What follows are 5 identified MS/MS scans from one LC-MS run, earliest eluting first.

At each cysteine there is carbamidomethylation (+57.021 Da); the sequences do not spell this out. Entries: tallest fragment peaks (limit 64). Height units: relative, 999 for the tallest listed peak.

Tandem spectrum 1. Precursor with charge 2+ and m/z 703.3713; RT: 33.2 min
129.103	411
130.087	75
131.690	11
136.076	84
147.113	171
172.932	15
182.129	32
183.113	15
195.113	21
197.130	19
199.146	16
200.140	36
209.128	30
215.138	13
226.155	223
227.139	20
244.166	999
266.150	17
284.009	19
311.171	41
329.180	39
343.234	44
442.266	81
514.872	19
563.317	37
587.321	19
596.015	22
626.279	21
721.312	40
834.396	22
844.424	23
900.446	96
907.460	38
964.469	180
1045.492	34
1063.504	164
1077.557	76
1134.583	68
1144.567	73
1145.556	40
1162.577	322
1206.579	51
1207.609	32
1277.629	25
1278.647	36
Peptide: KAELGSQEGYVPK - firm, 99%
Mods: none
Formula: C62H100N16O21
Monoisotopic mass: 1404.7249 Da
Precursor error: +2.2 ppm
From protein: GRB2-related adapter protein 2 (GRAP2, O75791)
Order taken from the database: S6-E8
Annotation: {"129.103": "y1-H2O+", "130.087": "y1-NH3+", "136.076": "Y immonium", "147.113": "y1+", "182.129": "b2-H2O+", "183.113": "b2-NH3+", "197.130": "internal VP", "200.140": "b2+", "226.155": "y2-H2O+", "227.139": "y2-NH3+", "244.166": "y2+", "311.171": "b3-H2O+", "329.180": "b3+", "343.234": "y3+", "442.266": "b4+", "563.317": "y5+", "900.446": "b9+", "907.460": "y8+", "964.469": "y9+", "1045.492": "b10-H2O+", "1063.504": "b10+", "1077.557": "y10+", "1134.583": "a11+", "1144.567": "b11-H2O+", "1145.556": "b11-NH3+", "1162.577": "b11+", "1206.579": "y11+", "1277.629": "y12+"}

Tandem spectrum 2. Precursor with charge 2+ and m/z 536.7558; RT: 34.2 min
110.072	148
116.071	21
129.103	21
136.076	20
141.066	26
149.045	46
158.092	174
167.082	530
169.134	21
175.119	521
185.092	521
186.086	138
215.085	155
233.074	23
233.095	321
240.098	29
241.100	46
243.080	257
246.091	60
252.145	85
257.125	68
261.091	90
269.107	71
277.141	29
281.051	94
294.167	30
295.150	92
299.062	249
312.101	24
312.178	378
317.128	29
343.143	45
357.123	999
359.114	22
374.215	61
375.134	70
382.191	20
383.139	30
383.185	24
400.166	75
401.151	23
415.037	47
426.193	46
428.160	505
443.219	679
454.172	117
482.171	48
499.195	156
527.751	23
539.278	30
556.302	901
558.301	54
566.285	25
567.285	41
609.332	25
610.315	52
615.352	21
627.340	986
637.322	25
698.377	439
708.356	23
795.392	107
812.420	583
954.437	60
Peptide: EMNAALMHR - firm, 99%
Mods: none
Formula: C43H73N15O13S2
Monoisotopic mass: 1071.4954 Da
Precursor error: +1.6 ppm
From protein: GRB2-related adapter protein 2 (GRAP2, O75791)
Order taken from the database: E1-M2
Annotation: {"110.072": "H immonium", "158.092": "y1-NH3+", "175.119": "y1+", "186.086": "internal NA", "233.095": "a2+", "243.080": "b2-H2O+", "246.091": "internal MN", "257.125": "internal NAA", "261.091": "b2+", "269.107": "internal MH", "294.167": "y2-H2O+", "295.150": "y2-NH3+", "312.178": "y2+", "317.128": "internal MNA", "357.123": "b3-H2O+", "375.134": "b3+", "382.191": "internal LMH", "426.193": "y3-NH3+", "428.160": "b4-H2O+", "443.219": "y3+", "499.195": "b5-H2O+", "527.751": "p-H2O++", "539.278": "y4-NH3+", "556.302": "y4+", "610.315": "y5-NH3+", "627.340": "y5+", "698.377": "y6+", "795.392": "y7-NH3+", "812.420": "y7+"}

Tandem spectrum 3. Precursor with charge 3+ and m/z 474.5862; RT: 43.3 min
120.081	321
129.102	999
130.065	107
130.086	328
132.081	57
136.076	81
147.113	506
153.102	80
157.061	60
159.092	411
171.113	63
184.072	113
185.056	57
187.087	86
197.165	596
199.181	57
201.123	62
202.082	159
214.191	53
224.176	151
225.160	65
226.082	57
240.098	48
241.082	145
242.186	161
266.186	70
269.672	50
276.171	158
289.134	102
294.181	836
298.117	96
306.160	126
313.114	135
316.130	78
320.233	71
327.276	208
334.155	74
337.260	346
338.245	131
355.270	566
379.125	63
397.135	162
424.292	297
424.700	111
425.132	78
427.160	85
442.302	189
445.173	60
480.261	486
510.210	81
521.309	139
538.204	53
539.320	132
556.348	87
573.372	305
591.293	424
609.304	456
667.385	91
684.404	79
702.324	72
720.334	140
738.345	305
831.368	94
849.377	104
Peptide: KILSNQEEWFK - firm, 99%
Mods: none
Formula: C66H100N16O19
Monoisotopic mass: 1420.7351 Da
Precursor error: +1.2 ppm
From protein: GRB2-related adapter protein 2 (GRAP2, O75791)
Order taken from the database: K1-I2
Annotation: {"120.081": "F immonium", "129.102": "y1-H2O+", "130.086": "y1-NH3+", "147.113": "y1+", "159.092": "W immonium", "184.072": "internal SN-H2O", "201.123": "internal LS", "202.082": "internal SN", "214.191": "a2+", "224.176": "b2-H2O+", "225.160": "b2-NH3+", "242.186": "b2+", "269.672": "b5-H2O++", "276.171": "y2-H2O+", "294.181": "y2+", "298.117": "internal EW-H2O", "306.160": "internal WF-CO", "316.130": "internal EW", "327.276": "a3+", "334.155": "internal WF", "337.260": "b3-H2O+", "338.245": "b3-NH3+", "355.270": "b3+", "424.292": "b4-H2O+", "424.700": "y6-H2O++", "427.160": "internal EEW-H2O", "442.302": "b4+", "445.173": "internal EEW", "480.261": "y3+", "539.320": "b5-NH3+", "556.348": "b5+", "591.293": "y4-H2O+", "609.304": "y4+", "684.404": "b6+", "720.334": "y5-H2O+", "738.345": "y5+", "849.377": "y6-NH3+"}

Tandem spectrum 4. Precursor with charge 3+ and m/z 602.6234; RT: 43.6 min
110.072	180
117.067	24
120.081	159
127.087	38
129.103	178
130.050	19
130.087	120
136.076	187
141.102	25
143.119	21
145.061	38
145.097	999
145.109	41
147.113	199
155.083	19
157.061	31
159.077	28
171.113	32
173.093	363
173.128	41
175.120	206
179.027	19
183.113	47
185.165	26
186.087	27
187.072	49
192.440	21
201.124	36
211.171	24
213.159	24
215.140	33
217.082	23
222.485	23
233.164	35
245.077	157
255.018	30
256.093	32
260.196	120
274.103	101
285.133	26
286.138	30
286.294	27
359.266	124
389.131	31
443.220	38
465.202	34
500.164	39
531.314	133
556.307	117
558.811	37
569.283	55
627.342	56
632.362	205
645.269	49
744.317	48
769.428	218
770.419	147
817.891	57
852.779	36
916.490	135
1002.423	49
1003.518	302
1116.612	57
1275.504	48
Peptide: TASGEDELSFHTGDVLK - firm, 99%
Mods: none
Formula: C77H120N20O30
Monoisotopic mass: 1804.8479 Da
Precursor error: +0.2 ppm
From protein: GRB2-related adapter protein 2 (GRAP2, O75791)
Order taken from the database: T1-A2, S3-E7, G13-D14
Annotation: {"110.072": "H immonium", "117.067": "internal SG-CO", "120.081": "F immonium", "129.103": "y1-H2O+", "130.087": "y1-NH3+", "145.061": "internal SG", "145.097": "a2+", "147.113": "y1+", "155.083": "b2-H2O+", "159.077": "internal AS", "173.093": "b2+", "173.128": "internal LS-CO", "183.113": "internal LS-H2O", "185.165": "internal VL-CO", "187.072": "internal GE", "201.124": "internal LS", "213.159": "internal VL", "217.082": "internal ED-CO", "245.077": "internal ED", "256.093": "internal SGE-H2O", "260.196": "y2+", "274.103": "internal SGE", "285.133": "internal FH", "359.266": "y3+", "389.131": "internal SGED", "531.314": "y5+", "558.811": "y10++", "632.362": "y6+", "769.428": "y7+", "916.490": "y8+", "1003.518": "y9+", "1116.612": "y10+"}

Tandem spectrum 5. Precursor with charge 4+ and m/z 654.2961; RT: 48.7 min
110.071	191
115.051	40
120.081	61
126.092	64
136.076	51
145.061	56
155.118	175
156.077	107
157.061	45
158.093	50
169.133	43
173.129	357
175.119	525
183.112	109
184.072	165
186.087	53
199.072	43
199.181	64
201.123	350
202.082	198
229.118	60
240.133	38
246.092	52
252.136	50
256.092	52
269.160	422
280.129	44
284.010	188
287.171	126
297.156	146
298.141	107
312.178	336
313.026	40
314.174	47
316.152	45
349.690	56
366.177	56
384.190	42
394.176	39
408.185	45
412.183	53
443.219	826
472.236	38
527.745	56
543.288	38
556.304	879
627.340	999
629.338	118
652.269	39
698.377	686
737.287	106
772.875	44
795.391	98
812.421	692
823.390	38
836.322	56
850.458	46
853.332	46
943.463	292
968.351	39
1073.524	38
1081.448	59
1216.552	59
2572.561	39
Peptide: GSLDINDGHCGTGLGSEMNAALMHR picked at isotope +1 - good, 90%
Mods: only the fixed ones
Formula: C104H169N35O38S3
Monoisotopic mass: 2612.1530 Da
From protein: GRB2-related adapter protein 2 (GRAP2, O75791)
Order taken from the database: G1-S2, L3-C10, G11-L14, G15-E17
Annotation: {"110.071": "H immonium", "145.061": "b2+", "158.093": "y1-NH3+", "173.129": "internal SL-CO", "175.119": "y1+", "183.112": "internal SL-H2O", "186.087": "internal NA", "201.123": "internal SL", "229.118": "internal LD", "240.133": "b3-H2O+", "246.092": "internal MN", "298.141": "internal SLD-H2O", "312.178": "y2+", "314.174": "y5++", "316.152": "internal SLD", "349.690": "y6++", "443.219": "y3+", "472.236": "y8++", "527.745": "y9-H2O++", "556.304": "y4+", "627.340": "y5+", "698.377": "y6+", "772.875": "y15++", "795.391": "y7-NH3+", "812.421": "y7+", "943.463": "y8+", "1216.552": "y11+"}

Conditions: The sample was obtained from Homo sapiens. Fragmentation | HCD.